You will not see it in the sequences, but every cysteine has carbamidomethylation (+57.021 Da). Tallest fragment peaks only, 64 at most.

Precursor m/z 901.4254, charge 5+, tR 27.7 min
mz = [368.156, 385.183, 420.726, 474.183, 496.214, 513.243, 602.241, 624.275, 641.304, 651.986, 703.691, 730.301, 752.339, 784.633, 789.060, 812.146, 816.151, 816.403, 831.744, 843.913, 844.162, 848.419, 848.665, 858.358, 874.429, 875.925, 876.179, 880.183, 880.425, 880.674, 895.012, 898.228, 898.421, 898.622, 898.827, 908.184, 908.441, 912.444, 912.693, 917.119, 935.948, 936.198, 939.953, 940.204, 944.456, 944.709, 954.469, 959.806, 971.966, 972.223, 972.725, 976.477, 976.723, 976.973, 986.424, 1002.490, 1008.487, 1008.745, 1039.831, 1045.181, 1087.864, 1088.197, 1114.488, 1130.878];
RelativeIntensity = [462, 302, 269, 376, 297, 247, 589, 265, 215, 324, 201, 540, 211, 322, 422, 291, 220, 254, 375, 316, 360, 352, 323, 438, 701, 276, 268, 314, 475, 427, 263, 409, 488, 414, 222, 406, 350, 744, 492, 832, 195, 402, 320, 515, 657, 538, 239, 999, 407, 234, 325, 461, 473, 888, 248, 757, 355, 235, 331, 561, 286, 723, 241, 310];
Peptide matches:
* SEEQQQQQQQQQQQQQQQQRPPPSSTSSSVADNNRPPSR: probable, 90%
Modified residues: none
Elemental formula: C178H288N66O72
Theoretical neutral mass: 4502.0903 Da
Intensity explained: 40%
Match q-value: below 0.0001
Assigned peaks:
m/z 385.183: int QQQ
m/z 420.726: y7 2+
m/z 474.183: b4
m/z 513.243: int QQQQ
m/z 602.241: b5
m/z 703.691: y20 3+
m/z 730.301: b6
m/z 789.060: y22 3+
m/z 831.744: y23 3+
m/z 858.358: b7
m/z 874.429: y24 3+
m/z 917.119: y25 3+
m/z 959.806: y26 3+
m/z 976.973: y19 2+
m/z 986.424: b8
m/z 1002.490: y27 3+
m/z 1008.487: y9-H2O
m/z 1045.181: y28 3+
m/z 1087.864: y29 3+
m/z 1088.197: y29 3+ M+1
m/z 1114.488: b9

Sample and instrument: Material from Arabidopsis thaliana was analysed. Phosphopeptides enriched by HAMMOC (hydroxy acid-modified metal oxide chromatography); label-free quantification by data-dependent acquisition on a Q Exactive. Recorded for this sample: strain: Col-0; genotype: wild type; material: shoot; treatment: abscisic acid (ABA); dose: 50 µM; time: 90 min; extract: phosphopeptide enrichment (HAMMOC). The digestion used trypsin. MS/MS on Q Exactive, fragmentation by HCD.